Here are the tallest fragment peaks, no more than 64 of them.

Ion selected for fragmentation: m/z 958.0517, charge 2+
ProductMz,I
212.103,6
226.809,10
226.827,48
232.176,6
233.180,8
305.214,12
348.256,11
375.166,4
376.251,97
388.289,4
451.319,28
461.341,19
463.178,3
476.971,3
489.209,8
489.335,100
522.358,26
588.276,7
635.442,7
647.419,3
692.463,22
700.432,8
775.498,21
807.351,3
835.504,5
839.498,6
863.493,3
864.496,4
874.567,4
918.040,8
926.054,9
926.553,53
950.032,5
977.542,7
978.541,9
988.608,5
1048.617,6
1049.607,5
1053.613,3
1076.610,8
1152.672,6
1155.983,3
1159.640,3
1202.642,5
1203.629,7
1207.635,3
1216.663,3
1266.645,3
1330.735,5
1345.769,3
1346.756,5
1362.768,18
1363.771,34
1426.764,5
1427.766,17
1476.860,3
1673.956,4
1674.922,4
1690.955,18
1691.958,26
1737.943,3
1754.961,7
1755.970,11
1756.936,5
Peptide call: [+304.2071]-AIPNYNVM[+15.9949]GLAK[+304.2071], near certain
PTMs: a TMTpro tag on the N-terminus, oxidation on M8 and a TMTpro tag on K12; Elemental formula: C74[13C]14H145N17[15N]4O23S; Theoretical neutral mass: 1914.0894 Da; Mass error: -0.3 ppm; Share of listed intensity explained: 57%; Bond coverage: 10 of 11; Measured neutral mass: 1914.089 Da; Order not shown by the fragments: P3-N4
Peaks accounted for:
212.103 int. PN
305.214 tag ion
348.256 a1
375.166 int. PNY
376.251 b1
451.319 y1
461.341 a2
489.209 int. PNYN
489.335 b2
522.358 y2
588.276 int. PNYNV
635.442 y3
692.463 y4
700.432 b4
775.498 y5-CH4SO
835.504 a5
839.498 y5
863.493 b5
874.567 y6-CH4SO
926.054 prec-CH4SO++
977.542 b6
988.608 y7-CH4SO
1048.617 a7
1076.610 b7
1159.640 b8-CH4SO
1216.663 b9-CH4SO
1362.768 y10-CH4SO
1426.764 y10

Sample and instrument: Digestion was done with trypsin. Which instrument? Orbitrap Fusion Lumos.